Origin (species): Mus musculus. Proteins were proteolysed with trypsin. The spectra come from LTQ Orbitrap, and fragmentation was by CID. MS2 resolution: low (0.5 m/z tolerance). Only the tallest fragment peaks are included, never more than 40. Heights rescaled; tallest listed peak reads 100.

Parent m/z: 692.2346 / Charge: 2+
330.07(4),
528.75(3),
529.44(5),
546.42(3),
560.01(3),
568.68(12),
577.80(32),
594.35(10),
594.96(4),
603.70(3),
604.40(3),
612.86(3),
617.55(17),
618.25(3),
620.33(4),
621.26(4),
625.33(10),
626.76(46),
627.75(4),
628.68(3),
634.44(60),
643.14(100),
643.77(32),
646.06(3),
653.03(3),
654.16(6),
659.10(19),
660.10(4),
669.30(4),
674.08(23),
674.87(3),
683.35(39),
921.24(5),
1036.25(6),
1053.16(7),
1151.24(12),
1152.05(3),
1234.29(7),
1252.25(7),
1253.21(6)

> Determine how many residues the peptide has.
11 amino acid residues.

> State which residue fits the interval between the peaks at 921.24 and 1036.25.
Delta = 115.01; match: aspartate (D) (residue mass 115.03).

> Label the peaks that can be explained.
[(330.07, "y3-H2O"), (577.80, "b10-H3PO4 2+"), (617.55, "b10-H2O 2+"), (626.76, "b10 2+ or y10-H2O 2+"), (643.14, "precursor-H3PO4 2+"), (683.35, "precursor-H2O 2+"), (921.24, "b7"), (1036.25, "b8"), (1053.16, "b9-H3PO4"), (1151.24, "b9"), (1152.05, "b9 iso1"), (1234.29, "b10-H2O")]

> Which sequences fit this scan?
1. LKS[+79.9663]DDS[+79.9663]DDDTL	firm

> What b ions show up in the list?
b7, b8 and b9.

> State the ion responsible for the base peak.
Ion precursor-H3PO4 2+ is the peak at m/z 643.14: the whole peptide after loss of phosphoric acid.

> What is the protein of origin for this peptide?
UDP-sugar transporter protein SLC35A5 (Slc35a5, Q921R7), residues 427 to 437.